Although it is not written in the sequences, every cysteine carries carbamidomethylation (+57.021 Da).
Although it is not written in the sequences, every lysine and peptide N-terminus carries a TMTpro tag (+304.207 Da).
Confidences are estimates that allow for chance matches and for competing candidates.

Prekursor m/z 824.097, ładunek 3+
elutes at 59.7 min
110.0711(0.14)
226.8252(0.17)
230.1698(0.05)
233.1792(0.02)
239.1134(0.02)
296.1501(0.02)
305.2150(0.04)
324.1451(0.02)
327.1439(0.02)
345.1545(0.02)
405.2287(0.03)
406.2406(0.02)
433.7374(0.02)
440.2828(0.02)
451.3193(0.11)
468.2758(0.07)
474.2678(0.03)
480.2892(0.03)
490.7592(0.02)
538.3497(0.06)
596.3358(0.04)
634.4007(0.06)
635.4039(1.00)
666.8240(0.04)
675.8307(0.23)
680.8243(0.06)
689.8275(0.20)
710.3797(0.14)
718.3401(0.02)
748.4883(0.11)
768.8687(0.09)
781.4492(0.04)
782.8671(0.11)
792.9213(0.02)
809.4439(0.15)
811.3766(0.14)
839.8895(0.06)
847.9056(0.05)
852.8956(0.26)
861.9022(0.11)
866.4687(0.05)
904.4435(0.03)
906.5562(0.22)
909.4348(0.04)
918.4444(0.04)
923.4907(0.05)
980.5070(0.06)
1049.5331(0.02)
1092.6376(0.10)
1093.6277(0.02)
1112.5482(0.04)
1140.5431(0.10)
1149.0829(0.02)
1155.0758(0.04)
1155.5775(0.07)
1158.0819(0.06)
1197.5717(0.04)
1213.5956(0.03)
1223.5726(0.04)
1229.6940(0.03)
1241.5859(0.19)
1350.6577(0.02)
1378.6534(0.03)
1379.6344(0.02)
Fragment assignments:
imm H 110.0711
int TH 239.1134
int HW-CO 296.1501
tag ion 305.2150
int HW 324.1451
int WGT-H2O 327.1439
int WGT 345.1545
a1 440.2828
y1 451.3193
b1 468.2758
y2 538.3497
b2 596.3358
y3 635.4039
b10-H2O++ 680.8243
b10++ 689.8275
b3 710.3797
y4 748.4883
a4 781.4492
b11++ 782.8671
b4 809.4439
b12++ 811.3766
b13-H2O++ 852.8956
b13++ 861.9022
b5 866.4687
y6 906.5562
b14-H2O++ 909.4348
b14++ 918.4444
b6 923.4907
b7 980.5070
y7 1092.6376
a8 1112.5482
b8 1140.5431
a9 1213.5956
b9-H2O 1223.5726
y8 1229.6940
b9 1241.5859
a10 1350.6577
b10 1378.6534
Top candidate: YQNVGGGCTHWGTIPSK, 99%
Mods: only the fixed ones | Backbone bonds with an ion: 16 of 16 | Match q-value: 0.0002 | Stretches of unproven order: none

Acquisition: Proteins were subjected to digestion with trypsin. Data were collected on Orbitrap Fusion Lumos.